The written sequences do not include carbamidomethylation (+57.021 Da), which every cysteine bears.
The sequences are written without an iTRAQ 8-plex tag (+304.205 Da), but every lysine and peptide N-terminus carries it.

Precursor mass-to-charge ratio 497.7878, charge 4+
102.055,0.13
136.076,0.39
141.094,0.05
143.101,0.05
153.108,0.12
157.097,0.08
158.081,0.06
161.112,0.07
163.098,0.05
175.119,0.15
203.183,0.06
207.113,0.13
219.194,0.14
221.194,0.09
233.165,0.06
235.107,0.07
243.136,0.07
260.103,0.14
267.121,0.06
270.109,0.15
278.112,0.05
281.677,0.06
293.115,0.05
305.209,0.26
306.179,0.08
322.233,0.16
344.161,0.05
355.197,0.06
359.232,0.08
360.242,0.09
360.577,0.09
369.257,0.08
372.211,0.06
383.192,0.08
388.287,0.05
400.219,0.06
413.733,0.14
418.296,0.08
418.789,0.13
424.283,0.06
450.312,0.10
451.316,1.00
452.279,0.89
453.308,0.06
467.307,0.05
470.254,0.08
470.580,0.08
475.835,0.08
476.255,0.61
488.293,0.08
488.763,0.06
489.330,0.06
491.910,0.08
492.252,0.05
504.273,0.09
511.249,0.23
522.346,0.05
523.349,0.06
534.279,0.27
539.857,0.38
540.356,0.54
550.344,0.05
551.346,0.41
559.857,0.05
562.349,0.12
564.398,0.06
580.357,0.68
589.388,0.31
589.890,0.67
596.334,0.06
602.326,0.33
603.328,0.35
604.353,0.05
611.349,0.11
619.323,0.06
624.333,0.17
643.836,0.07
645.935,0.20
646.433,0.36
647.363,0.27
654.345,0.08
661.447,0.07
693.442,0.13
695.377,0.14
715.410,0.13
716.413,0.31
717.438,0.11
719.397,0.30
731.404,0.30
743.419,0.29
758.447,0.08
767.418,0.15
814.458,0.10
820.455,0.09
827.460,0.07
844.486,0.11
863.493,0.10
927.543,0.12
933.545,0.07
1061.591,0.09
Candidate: FVPGDLQLAYEK - 99%
Formula: C79[13C]14H146N20[15N]2O25 | Monoisotopic mass: 1987.1240 Da | Share of listed intensity explained: 36% | Bond coverage: 8 of 11 | Protein: NADP-dependent oxidoreductase domain-containing protein (PTTT1_LOCUS48440, A0A8J9SI67) | Taxon: Phaeodactylum tricornutum | Observed mass: 1987.122 Da | Order not fixed by the main ion series: P3-D5, L6-Q7
Assignments: 451.316: y1 | 452.279: b1 | 580.357: y2 | 551.346: b2 | 136.076: imm(Y) | 719.397: y10 2+ | 743.419: y3 | 305.209: cleaved tag | 511.249: int PGDLQ | 624.333: int PGDLQL | 270.109: int PGD | 102.055: imm(E) | 927.543: y5 | 562.349: y2-H2O | 814.458: y4 | 1061.591: b7 | 820.455: b5 | 383.192: int PGDL | 281.677: y2-H2O 2+ | 372.211: y3 2+ | 523.349: a2 | 424.283: a1

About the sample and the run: Origin (species): Phaeodactylum tricornutum. The diatom Phaeodactylum tricornutum was grown under varying iron levels over a diel cycle, or under short-term nitrogen changes with different nitrogen sources. The proteome and phosphoproteome were profiled with iTRAQ labelling to find phosphorylation changes tied to nutrient status. Recorded for this sample: material: cells. The digest was prepared with trypsin. Data acquired on LTQ Orbitrap Velos.